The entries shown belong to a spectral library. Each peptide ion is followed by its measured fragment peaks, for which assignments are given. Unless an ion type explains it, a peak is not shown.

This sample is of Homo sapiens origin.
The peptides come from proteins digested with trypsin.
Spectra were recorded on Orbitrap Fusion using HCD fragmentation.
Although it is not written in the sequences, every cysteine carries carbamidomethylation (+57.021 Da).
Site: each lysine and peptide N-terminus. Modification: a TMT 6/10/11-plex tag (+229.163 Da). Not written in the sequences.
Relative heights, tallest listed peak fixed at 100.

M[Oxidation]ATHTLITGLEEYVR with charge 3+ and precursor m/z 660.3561
110.071=18 immonium H
175.119=12 y(1)
230.170=12 cleaved tag
343.678=26 b(4)^2
385.197=49 b(5)-H2O^2
394.202=57 b(5)^2
437.250=11 y(3)
441.739=22 b(6)-H2O^2
450.745=18 b(6)^2
549.290=13 b(3)
566.294=12 y(4)
695.337=15 y(5)
808.417=9 y(6)
865.441=53 y(7)
966.489=100 y(8)
1079.574=54 y(9)
1192.657=26 y(10)
1293.705=10 y(11)
Assignment confidence: high